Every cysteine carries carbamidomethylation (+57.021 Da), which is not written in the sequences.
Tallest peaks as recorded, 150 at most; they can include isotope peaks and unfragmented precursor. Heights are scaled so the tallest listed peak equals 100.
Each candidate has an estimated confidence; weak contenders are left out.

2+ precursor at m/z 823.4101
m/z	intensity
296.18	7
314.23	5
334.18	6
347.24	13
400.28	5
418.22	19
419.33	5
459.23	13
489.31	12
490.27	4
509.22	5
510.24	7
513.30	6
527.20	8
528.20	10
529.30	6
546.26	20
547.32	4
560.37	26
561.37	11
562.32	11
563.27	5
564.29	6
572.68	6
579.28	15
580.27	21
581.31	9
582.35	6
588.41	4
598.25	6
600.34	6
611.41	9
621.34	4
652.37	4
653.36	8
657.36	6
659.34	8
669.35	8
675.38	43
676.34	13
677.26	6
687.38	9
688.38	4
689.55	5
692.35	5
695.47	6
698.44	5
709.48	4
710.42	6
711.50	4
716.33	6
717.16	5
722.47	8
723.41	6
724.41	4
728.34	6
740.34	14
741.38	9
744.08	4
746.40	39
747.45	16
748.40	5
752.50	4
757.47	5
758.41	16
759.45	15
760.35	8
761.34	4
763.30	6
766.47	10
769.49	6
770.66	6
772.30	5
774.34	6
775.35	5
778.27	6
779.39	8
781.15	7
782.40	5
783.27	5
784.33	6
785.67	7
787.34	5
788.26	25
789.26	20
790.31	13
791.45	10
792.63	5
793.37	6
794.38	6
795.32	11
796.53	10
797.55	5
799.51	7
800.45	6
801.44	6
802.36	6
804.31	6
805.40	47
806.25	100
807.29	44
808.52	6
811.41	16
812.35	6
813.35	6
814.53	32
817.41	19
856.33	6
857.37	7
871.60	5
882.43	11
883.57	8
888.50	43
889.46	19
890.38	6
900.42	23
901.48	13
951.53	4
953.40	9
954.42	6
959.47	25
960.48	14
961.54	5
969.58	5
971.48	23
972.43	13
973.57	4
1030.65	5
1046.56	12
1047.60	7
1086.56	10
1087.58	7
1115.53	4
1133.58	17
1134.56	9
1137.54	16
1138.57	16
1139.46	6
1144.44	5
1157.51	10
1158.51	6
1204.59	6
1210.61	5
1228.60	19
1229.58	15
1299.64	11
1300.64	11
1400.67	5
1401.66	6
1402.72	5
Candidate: GAIEAASSAAAADAAATAR
Estimated confidence: 99%
Chemical formula: C66H112N22O27; Monoisotopic mass: 1644.8067 Da; Bonds covered: 13 of 18; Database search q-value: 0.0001; Protein match: CBM20 domain-containing protein (CHLRE_11g467712v5, A0A2K3D7T6)
Annotation: y3 (347.24), y4 (418.22), y4 iso1 (419.33), y5 (489.31), y5 iso1 (490.27), b6 (513.30), y6 (560.37), y6 iso1 (561.37), b7 (600.34), y7-18 (657.36), a8 (659.34), b8-18 (669.35), y7 (675.38), y7 iso1 (676.34), b8 (687.38), b8 iso1 (688.38), y8-18 (728.34), b9-18 (740.34), y8 (746.40), y8 iso1 (747.45), b9 (758.41), y9-18 (799.51), b10-18 (811.41), b10-18 iso1 (812.35), prec-18^2 (814.53), y9 (817.41), b11-18 (882.43), b11-18 iso1 (883.57), y10 (888.50), y10 iso1 (889.46), b11 (900.42), b11 iso1 (901.48), b12-18 (953.40), b12-18 iso1 (954.42), y11 (959.47), y11 iso1 (960.48), b12 (971.48), b12 iso1 (972.43), y12 (1046.56), y12 iso1 (1047.60), b13 (1086.56), b13 iso1 (1087.58), y13-18 (1115.53), y13 (1133.58), y13 iso1 (1134.56), b14 (1157.51), b14 iso1 (1158.51), y14 (1204.59), b15-18 (1210.61), b15 (1228.60), b15 iso1 (1229.58), b16 (1299.64), b16 iso1 (1300.64), b17 (1400.67)

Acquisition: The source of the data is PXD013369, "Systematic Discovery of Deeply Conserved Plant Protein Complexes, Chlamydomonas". Species of origin: Chlamydomonas reinhardtii. Experimental condition: run type: fraction series; material: whole cells; fraction: 50. The protease here was trypsin. The peptide ions were fragmented by CID. MS2 resolution: low (0.5 m/z tolerance).